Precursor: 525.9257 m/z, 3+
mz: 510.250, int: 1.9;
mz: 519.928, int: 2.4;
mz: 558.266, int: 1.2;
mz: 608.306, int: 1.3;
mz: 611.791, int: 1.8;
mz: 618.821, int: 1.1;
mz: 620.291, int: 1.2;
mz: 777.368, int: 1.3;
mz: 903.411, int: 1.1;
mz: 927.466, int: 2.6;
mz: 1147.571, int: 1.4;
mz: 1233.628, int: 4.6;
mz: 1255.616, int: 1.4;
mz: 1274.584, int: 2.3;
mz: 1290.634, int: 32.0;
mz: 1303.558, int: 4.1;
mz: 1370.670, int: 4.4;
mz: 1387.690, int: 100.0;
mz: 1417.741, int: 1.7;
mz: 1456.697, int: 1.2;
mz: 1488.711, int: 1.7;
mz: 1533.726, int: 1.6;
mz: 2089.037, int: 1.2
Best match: STPGSNSSRGEEIVR, high, 90%
Chemical formula: C62H106N22O26
Precursor mass error: -6.1 ppm
Organism: Homo sapiens
Precursor neutral mass: 1574.755 Da
Stretches of unproven order: S5-R15
Fragment annotation:
m/z 1387.69: y13
m/z 1290.63: y12
m/z 1233.63: y11
m/z 1370.67: y13-NH3
m/z 519.93: prec-H2O^3
m/z 1488.71: y14
m/z 608.31: y11-H2O^2

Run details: The sample originates from Homo sapiens. The proteins had been digested by trypsin. Note that the instrument was timsTOF Pro 2.